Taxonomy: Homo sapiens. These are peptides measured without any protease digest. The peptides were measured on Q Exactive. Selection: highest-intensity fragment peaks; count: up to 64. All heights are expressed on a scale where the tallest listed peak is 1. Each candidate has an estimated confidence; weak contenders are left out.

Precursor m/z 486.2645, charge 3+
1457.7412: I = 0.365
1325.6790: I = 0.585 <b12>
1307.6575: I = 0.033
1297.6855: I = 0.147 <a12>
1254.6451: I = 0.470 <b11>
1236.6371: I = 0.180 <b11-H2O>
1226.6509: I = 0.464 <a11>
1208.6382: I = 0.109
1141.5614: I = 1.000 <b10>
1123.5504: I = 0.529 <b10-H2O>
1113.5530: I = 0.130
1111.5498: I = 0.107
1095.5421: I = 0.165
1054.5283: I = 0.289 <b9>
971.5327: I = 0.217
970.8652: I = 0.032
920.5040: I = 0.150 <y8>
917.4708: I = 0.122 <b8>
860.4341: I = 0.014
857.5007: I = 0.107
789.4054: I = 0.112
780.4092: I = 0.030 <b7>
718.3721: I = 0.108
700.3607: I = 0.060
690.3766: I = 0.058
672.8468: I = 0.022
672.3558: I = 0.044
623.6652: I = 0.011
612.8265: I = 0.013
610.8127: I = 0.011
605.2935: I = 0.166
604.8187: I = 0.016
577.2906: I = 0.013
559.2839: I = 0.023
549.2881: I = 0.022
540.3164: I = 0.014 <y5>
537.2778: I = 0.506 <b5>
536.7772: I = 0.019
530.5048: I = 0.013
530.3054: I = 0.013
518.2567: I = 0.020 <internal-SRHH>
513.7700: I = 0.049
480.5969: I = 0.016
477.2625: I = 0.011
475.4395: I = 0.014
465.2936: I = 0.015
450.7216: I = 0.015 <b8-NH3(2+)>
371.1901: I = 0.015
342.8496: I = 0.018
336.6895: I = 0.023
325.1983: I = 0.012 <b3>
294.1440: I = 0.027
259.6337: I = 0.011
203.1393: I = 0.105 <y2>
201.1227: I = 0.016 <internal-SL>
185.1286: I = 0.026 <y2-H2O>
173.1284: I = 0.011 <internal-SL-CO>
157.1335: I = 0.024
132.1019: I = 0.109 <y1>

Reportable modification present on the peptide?
Nope.

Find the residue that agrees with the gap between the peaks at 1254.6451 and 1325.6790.
The spacing comes out at 71.0339. That corresponds to alanine (A), residue mass 71.0371.

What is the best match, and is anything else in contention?
APRPDSRHHSLAL
Confidence in the match: near certain, 99%